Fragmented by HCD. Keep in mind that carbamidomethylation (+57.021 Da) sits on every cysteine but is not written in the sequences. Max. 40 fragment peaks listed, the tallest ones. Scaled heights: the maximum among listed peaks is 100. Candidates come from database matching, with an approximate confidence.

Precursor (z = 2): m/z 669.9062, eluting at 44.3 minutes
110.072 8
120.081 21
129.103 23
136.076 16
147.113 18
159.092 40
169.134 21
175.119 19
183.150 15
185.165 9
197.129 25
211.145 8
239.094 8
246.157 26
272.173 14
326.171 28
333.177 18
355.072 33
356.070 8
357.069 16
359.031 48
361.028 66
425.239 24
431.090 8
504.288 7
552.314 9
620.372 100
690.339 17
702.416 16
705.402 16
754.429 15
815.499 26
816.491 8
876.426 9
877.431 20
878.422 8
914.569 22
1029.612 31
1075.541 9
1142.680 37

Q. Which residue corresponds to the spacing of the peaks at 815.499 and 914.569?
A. The gap comes to 99.070. The residue that fits is valine (V), residue mass 99.068.

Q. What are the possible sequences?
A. VPLDVLQIKGEK
Confidence: near certain, 99%

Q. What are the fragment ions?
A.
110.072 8 unassigned
120.081 21 unassigned
129.103 23 y1-H2O
136.076 16 unassigned
147.113 18 y1
159.092 40 unassigned
169.134 21 a2
175.119 19 unassigned
183.150 15 unassigned
185.165 9 unassigned
197.129 25 b2
211.145 8 unassigned
239.094 8 unassigned
246.157 26 unassigned
272.173 14 unassigned
326.171 28 int PLD
333.177 18 y3
355.072 33 unassigned
356.070 8 unassigned
357.069 16 unassigned
359.031 48 unassigned
361.028 66 unassigned
425.239 24 b4
431.090 8 unassigned
504.288 7 unassigned
552.314 9 unassigned
620.372 100 y11 2+
690.339 17 unassigned
702.416 16 y6
705.402 16 unassigned
754.429 15 unassigned
815.499 26 y7
816.491 8 unassigned
876.426 9 unassigned
877.431 20 unassigned
878.422 8 unassigned
914.569 22 y8
1029.612 31 unassigned
1075.541 9 unassigned
1142.680 37 y10